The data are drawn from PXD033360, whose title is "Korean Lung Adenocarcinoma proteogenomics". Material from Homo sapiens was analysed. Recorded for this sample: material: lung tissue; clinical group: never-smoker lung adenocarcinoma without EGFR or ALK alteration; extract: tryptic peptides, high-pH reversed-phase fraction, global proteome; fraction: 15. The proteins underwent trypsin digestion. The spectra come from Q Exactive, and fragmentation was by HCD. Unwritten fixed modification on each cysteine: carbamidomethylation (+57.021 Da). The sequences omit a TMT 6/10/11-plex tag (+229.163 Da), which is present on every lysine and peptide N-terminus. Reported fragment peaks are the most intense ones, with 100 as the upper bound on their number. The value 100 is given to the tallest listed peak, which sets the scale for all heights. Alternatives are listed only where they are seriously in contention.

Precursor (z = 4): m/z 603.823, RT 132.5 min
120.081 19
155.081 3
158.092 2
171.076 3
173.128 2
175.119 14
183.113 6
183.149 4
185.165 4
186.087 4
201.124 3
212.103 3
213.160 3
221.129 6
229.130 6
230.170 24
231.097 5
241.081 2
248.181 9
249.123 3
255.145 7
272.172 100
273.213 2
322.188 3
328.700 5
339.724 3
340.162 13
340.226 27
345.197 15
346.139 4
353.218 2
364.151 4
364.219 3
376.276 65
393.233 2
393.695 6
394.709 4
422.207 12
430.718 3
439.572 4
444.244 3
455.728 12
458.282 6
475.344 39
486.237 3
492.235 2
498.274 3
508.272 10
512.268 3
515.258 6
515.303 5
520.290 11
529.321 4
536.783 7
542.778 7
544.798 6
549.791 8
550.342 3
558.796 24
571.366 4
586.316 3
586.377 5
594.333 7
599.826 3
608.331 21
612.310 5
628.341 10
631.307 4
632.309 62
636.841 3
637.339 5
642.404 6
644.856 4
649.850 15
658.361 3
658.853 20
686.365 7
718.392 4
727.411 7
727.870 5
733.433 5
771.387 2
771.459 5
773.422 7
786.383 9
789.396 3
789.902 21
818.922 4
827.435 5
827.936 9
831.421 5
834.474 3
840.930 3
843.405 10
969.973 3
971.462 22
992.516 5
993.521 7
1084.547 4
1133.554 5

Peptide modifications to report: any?
Modifications to report: none.

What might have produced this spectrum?
DTRGEVQTVTFDTEEVK
Match confidence: firm, 99%

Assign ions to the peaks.
m/z 376.28: y1
m/z 475.34: y2
m/z 733.43: y4
m/z 834.47: y5
m/z 345.20: b1
m/z 394.71: b5++
m/z 444.24: b6++
m/z 508.27: b7++
m/z 558.80: b8++
m/z 608.33: b9++
m/z 658.85: b10++
m/z 789.90: b12++
m/z 586.38: y3-H2O
m/z 771.39: b5-NH3
m/z 549.79: b8-H2O++
m/z 649.85: b10-H2O++
m/z 831.42: b13-H2O++
m/z 346.14: int. TFD-H2O
m/z 364.15: int. TFD
m/z 120.08: imm(F)
m/z 230.17: whole tag

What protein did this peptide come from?
Collagen alpha-1(XII) chain (COL12A1, Q99715), residues 2625 to 2641.

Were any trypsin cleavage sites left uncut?
1, C-terminal to R3.

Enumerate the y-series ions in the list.
y1, y2, y4 and y5.